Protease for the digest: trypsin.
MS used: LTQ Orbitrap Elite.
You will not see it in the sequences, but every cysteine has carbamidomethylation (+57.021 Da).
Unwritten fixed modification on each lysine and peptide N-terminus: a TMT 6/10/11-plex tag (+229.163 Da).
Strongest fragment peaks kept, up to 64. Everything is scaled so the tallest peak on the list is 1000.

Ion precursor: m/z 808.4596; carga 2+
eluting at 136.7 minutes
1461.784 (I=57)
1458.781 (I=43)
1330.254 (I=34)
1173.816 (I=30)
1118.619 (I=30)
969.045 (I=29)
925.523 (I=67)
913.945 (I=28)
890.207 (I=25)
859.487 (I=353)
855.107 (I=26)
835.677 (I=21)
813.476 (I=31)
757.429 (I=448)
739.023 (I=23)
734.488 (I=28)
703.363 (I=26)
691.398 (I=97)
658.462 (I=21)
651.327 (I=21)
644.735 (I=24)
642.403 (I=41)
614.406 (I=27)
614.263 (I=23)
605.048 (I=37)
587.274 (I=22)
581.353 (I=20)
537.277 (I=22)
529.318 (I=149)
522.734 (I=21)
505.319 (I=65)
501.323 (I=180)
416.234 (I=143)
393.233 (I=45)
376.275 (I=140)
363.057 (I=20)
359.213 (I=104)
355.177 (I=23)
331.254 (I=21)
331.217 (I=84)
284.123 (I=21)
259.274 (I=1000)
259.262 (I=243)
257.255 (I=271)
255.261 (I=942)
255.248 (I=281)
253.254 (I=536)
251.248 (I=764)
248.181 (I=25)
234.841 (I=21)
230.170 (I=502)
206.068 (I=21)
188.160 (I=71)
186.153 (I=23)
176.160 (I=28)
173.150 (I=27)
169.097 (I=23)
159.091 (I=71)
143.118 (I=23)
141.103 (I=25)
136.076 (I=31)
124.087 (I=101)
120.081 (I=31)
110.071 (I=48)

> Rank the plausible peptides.
EGLLDPAWEK (prob. 99%)

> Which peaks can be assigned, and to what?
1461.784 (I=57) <unassigned>
1458.781 (I=43) <unassigned>
1330.254 (I=34) <unassigned>
1173.816 (I=30) <unassigned>
1118.619 (I=30) <unassigned>
969.045 (I=29) <unassigned>
925.523 (I=67) <b7>
913.945 (I=28) <unassigned>
890.207 (I=25) <unassigned>
859.487 (I=353) <y5>
855.107 (I=26) <unassigned>
835.677 (I=21) <unassigned>
813.476 (I=31) <unassigned>
757.429 (I=448) <b5>
739.023 (I=23) <unassigned>
734.488 (I=28) <unassigned>
703.363 (I=26) <unassigned>
691.398 (I=97) <y3>
658.462 (I=21) <unassigned>
651.327 (I=21) <unassigned>
644.735 (I=24) <unassigned>
642.403 (I=41) <b4>
614.406 (I=27) <a4>
614.263 (I=23) <unassigned>
605.048 (I=37) <unassigned>
587.274 (I=22) <unassigned>
581.353 (I=20) <unassigned>
537.277 (I=22) <unassigned>
529.318 (I=149) <b3>
522.734 (I=21) <unassigned>
505.319 (I=65) <y2>
501.323 (I=180) <a3>
416.234 (I=143) <b2>
393.233 (I=45) <unassigned>
376.275 (I=140) <y1>
363.057 (I=20) <unassigned>
359.213 (I=104) <b1>
355.177 (I=23) <internal-PAW>
331.254 (I=21) <unassigned>
331.217 (I=84) <a1>
284.123 (I=21) <internal-DPA>
259.274 (I=1000) <unassigned>
259.262 (I=243) <unassigned>
257.255 (I=271) <unassigned>
255.261 (I=942) <unassigned>
255.248 (I=281) <unassigned>
253.254 (I=536) <unassigned>
251.248 (I=764) <unassigned>
248.181 (I=25) <unassigned>
234.841 (I=21) <unassigned>
230.170 (I=502) <tag ion>
206.068 (I=21) <unassigned>
188.160 (I=71) <unassigned>
186.153 (I=23) <unassigned>
176.160 (I=28) <unassigned>
173.150 (I=27) <unassigned>
169.097 (I=23) <unassigned>
159.091 (I=71) <Imm-W>
143.118 (I=23) <unassigned>
141.103 (I=25) <unassigned>
136.076 (I=31) <unassigned>
124.087 (I=101) <unassigned>
120.081 (I=31) <unassigned>
110.071 (I=48) <unassigned>

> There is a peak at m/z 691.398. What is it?
The ion y3 gives the peak at m/z 691.398; it corresponds to the last 3 residues (WEK), charge 1+.

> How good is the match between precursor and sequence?
Since the calculated m/z is 808.4584, the error works out to +1.4 ppm.

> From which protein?
Calponin-homology (CH) domain-containing protein (MGAL_10B042695, A0A8B6EA34), residues 19 to 28.